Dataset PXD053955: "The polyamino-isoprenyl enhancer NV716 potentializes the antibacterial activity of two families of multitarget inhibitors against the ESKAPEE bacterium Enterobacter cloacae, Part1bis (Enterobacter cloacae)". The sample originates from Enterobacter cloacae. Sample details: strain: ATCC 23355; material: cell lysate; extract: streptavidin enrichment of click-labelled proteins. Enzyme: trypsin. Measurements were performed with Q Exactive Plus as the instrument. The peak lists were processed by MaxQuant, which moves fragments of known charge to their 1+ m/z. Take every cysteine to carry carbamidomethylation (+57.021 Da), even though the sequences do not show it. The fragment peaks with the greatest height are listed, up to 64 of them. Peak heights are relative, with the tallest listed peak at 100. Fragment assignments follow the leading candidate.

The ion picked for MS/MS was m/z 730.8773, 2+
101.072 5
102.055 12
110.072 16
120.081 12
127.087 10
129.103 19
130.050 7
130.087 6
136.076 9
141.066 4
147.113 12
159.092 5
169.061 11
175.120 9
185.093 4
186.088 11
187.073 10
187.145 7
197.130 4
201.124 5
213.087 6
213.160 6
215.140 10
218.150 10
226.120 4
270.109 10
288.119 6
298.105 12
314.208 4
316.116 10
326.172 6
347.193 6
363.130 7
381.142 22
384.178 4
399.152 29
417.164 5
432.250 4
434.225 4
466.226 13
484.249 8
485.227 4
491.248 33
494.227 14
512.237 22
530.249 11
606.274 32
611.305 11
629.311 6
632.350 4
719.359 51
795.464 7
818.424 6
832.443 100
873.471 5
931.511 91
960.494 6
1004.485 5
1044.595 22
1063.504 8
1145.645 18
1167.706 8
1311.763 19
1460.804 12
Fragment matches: 147.113 y1 +K, 218.150 y2 +A, 347.193 y3 +E, 434.225 y4 +S, 491.248 y5 +G, 606.274 y6 +D, 719.359 y7 +L, 832.443 y8 +L, 931.511 y9 +V, 1044.595 y10 +L, 1145.645 y11 +T, 187.073 b2 +EG, 316.116 b3 +E, 417.164 b4 +T, 530.249 b5 +L, 629.311 b6 +V, 129.103 y1-H2O, 130.087 y1-NH3, 201.124 y2-NH3, 169.061 b2-H2O, 298.105 b3-H2O, 399.152 b4-H2O, 512.237 b5-H2O, 611.305 b6-H2O, 102.055 a1, 288.119 a3, 187.145 int TL-CO, 197.130 int TL-H2O, 213.160 int LV, 215.140 int TL, 314.208 int TLV
Hits:
#1 EGETLVLLDGSEAK | 0.99
Calculated mass: 1459.7406 Da | Matched intensity: 68% | Backbone bonds with an ion: 12 of 13 | From protein: Phenylalanine--tRNA ligase beta subunit (pheT, A0A4Q2E862) | Protein positions: 283-296 | Observed mass: 1459.740 Da